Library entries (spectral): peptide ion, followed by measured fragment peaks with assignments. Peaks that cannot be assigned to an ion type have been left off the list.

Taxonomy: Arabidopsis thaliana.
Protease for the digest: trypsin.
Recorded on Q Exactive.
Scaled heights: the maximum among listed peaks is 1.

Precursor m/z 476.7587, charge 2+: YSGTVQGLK
147.113(0.100) (y1),173.129(0.036) (internal TV-CO),201.123(0.035) (internal TV),
223.108(0.393) (a2),228.135(0.033) (internal VQ),233.094(0.030) (b2-H2O),
251.102(0.122) (b2),260.195(0.043) (y2),285.157(0.026) (internal VQG),
290.113(0.024) (b3-H2O),299.172(0.050) (internal QGL),317.218(0.156) (y3),
427.267(0.050) (y4-H2O),428.251(0.109) (y4-NH3),445.277(0.127) (y4),
544.345(0.128) (y5),645.394(0.086) (y6),684.405(0.054) (y7-H2O),
702.415(0.812) (y7),771.439(0.131) (y8-H2O),789.445(1.000) (y8)
ID confidence: 0.99

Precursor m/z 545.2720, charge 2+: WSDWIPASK
147.112(0.040) (y1),159.093(0.505) (Imm-W),211.144(0.015) (internal IP),
216.134(0.047) (y2-H2O),234.144(0.156) (y2),246.123(0.037) (a2),
256.129(0.058) (internal PAS),274.117(0.052) (b2),302.111(0.043) (internal DW),
305.181(0.065) (y3),371.134(0.036) (b3-H2O),384.224(0.071) (y4-H2O),
389.144(0.085) (b3),402.233(1.000) (y4),502.226(0.026) (internal SDWI),
515.317(0.141) (y5),536.758(0.022) (prec-NH3^2),701.394(0.103) (y6),
816.421(0.227) (y7),903.452(0.239) (y8)
ID confidence: 0.99

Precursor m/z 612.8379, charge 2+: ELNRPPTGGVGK
147.113(0.380) (y1),186.124(0.113) (y2-H2O),187.108(0.181) (y2-NH3),
204.137(0.490) (y2),215.140(0.169) (a2),491.772(0.125) (y10^2),
513.279(0.295) (b4),548.319(0.193) (y11^2),603.837(1.000) (prec-H2O^2),
712.403(0.380) (y8),922.477(0.264) (b9),993.550(0.479) (a10),
1021.543(0.438) (b10),1078.564(0.248) (b11)
ID confidence: 0.99

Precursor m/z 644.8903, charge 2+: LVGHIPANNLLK
147.112(0.049) (y1),167.092(0.052) (internal GH-CO),185.164(0.072) (a2),
195.087(0.146) (internal GH),213.159(0.025) (b2),223.154(0.041) (internal HI-CO),
228.134(0.018) (internal NL),251.150(0.048) (internal HI),260.196(0.055) (y2),
294.155(0.037) (internal VGH),308.170(0.140) (internal GHI),379.244(0.166) (a4),
397.178(0.049) (internal PANN),407.238(0.298) (b4),458.751(0.103) (b9^2),
492.327(0.118) (a5),520.322(0.269) (b5),538.812(0.141) (y10^2),
588.349(0.037) (y11^2),623.351(0.052) (internal PANNLL),752.429(0.029) (y7-NH3),
769.453(1.000) (y7),802.445(0.028) (b8),882.535(0.217) (y8),
916.488(0.071) (b9),1029.582(0.072) (b10),1076.623(0.099) (y10),
1142.666(0.023) (b11)
ID confidence: 0.99